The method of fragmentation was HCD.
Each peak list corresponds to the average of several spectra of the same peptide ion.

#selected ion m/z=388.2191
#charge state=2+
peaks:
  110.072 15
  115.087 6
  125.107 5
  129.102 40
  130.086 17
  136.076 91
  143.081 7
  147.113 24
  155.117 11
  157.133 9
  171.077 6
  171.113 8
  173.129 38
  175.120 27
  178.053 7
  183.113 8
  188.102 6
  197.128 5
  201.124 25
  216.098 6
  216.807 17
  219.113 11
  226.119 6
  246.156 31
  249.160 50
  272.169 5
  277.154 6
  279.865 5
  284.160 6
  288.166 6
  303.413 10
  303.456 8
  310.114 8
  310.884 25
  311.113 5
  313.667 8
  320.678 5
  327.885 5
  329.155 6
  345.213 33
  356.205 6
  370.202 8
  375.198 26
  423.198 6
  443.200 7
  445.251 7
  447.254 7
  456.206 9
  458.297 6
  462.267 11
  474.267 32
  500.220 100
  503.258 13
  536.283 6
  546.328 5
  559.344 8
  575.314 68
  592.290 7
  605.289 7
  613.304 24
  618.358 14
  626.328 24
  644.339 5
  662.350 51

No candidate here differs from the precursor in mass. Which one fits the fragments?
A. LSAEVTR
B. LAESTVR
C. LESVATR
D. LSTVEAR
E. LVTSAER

Option: D; peptide: LSTVEAR. The b and y ions that match come to 6 for A, 3 for B, 2 for C, 8 for D and 3 for E.

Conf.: very strong
Assignments:
a2 173.129
y1 175.120
b2-H2O 183.113
b2 201.124
y2 246.156
b3-H2O 284.160
y5++ 288.166
y3 375.198
y4 474.267
y5 575.314
y6-H2O 644.339
y6 662.350